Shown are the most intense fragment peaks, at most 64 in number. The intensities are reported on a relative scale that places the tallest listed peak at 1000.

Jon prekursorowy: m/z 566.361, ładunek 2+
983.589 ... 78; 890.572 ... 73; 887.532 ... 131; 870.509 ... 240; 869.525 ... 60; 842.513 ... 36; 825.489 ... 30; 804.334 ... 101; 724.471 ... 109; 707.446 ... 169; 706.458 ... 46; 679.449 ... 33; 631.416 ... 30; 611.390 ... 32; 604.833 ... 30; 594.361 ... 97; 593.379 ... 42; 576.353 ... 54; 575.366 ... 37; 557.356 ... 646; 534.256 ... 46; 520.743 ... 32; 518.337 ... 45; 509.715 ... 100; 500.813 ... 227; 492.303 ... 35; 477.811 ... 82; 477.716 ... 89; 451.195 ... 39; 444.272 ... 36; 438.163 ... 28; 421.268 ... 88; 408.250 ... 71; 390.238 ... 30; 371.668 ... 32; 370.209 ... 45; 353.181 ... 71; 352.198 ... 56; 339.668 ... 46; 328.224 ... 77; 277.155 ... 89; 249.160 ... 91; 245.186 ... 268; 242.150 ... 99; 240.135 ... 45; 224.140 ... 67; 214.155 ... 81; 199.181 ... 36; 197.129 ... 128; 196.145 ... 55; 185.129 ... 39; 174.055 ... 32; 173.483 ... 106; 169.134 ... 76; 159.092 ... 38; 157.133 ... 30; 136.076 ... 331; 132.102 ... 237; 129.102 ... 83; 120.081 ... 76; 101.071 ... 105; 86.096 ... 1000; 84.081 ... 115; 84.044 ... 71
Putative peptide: QLQKLLYLL, probability 99%
PTMs: none | Calculated mass: 1130.7063 Da | Explained intensity: 74% | From protein: Armadillo repeat-containing protein 10 (ARMC10, Q8N2F6) | Observed mass: 1130.707 Da
Identified fragments:
983.589 ... 78 = b_8-NH3; 890.572 ... 73 = y_7; 887.532 ... 131 = b_7; 870.509 ... 240 = b_7-NH3; 869.525 ... 60 = b_7-H2O; 842.513 ... 36 = n/a; 825.489 ... 30 = n/a; 804.334 ... 101 = n/a; 724.471 ... 109 = b_6; 707.446 ... 169 = b_6-NH3; 706.458 ... 46 = b_6-H2O; 679.449 ... 33 = n/a; 631.416 ... 30 = n/a; 611.390 ... 32 = b_5; 604.833 ... 30 = n/a; 594.361 ... 97 = b_5-NH3; 593.379 ... 42 = b_5-H2O; 576.353 ... 54 = n/a; 575.366 ... 37 = n/a; 557.356 ... 646 = precursor-H2O 2+; 534.256 ... 46 = n/a; 520.743 ... 32 = n/a; 518.337 ... 45 = int(KLLY); 509.715 ... 100 = n/a; 500.813 ... 227 = b_8 2+; 492.303 ... 35 = b_8-NH3 2+; 477.811 ... 82 = n/a; 477.716 ... 89 = n/a; 451.195 ... 39 = n/a; 444.272 ... 36 = b_7 2+; 438.163 ... 28 = n/a; 421.268 ... 88 = n/a; 408.250 ... 71 = y_3; 390.238 ... 30 = y_3-H2O; 371.668 ... 32 = n/a; 370.209 ... 45 = b_3; 353.181 ... 71 = b_3-NH3; 352.198 ... 56 = b_3-H2O; 339.668 ... 46 = n/a; 328.224 ... 77 = n/a; 277.155 ... 89 = int(LY); 249.160 ... 91 = int(LY-CO); 245.186 ... 268 = y_2; 242.150 ... 99 = b_2; 240.135 ... 45 = n/a; 224.140 ... 67 = b_2-H2O; 214.155 ... 81 = a_2; 199.181 ... 36 = n/a; 197.129 ... 128 = n/a; 196.145 ... 55 = n/a; 185.129 ... 39 = n/a; 174.055 ... 32 = n/a; 173.483 ... 106 = n/a; 169.134 ... 76 = n/a; 159.092 ... 38 = n/a; 157.133 ... 30 = n/a; 136.076 ... 331 = imm(Y); 132.102 ... 237 = y_1; 129.102 ... 83 = n/a; 120.081 ... 76 = n/a; 101.071 ... 105 = a_1; 86.096 ... 1000 = imm(L/I); 84.081 ... 115 = imm(K-NH3); 84.044 ... 71 = imm(Q-NH3)

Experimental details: The sample analysed here came from Homo sapiens. The study characterises the HLA class I immunopeptidome of an Ewing sarcoma cell line expressing HLA-A*02:01 to find presented epitopes of the tumour-associated antigen LOXHD1. Cells were analysed before and after interferon gamma exposure, and the eluted peptides were fractionated into pools before LC-MS. Conditions of this sample: run type: fraction series; strain: SK-N-MC expressing HLA-A*02:01; material: cells; health: Ewing sarcoma; treatment: interferon gamma; dose: 100 IU/mL; time: 24 h; extract: HLA class I peptides (bb7.2 immunoprecipitation); fraction: 2. These are peptides measured without any protease digest. Which instrument and fragmentation? Orbitrap Fusion and HCD.